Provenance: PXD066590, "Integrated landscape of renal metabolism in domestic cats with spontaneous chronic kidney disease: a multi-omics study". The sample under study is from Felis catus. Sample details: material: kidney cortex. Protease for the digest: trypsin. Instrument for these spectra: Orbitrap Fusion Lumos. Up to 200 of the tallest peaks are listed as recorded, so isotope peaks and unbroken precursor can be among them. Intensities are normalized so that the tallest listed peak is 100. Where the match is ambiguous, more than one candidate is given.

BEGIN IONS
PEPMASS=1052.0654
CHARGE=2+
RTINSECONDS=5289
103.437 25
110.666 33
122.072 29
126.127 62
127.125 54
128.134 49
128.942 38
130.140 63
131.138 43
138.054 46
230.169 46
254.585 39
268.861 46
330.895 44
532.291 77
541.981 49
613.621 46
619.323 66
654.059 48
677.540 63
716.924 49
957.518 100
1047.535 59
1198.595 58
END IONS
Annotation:
ion	m/z
y10	1047.54
b3	532.29
b4	619.32
b7	957.52
cleaved tag	230.17
reporter	126.13
reporter	127.13
reporter	128.13
reporter	130.14
reporter	131.14
Match: (tmt)-SSQSPLQVSSTGNELAIR, probability 60% or another sequence or form, probability 40%
Precursor neutral mass: 2102.116 Da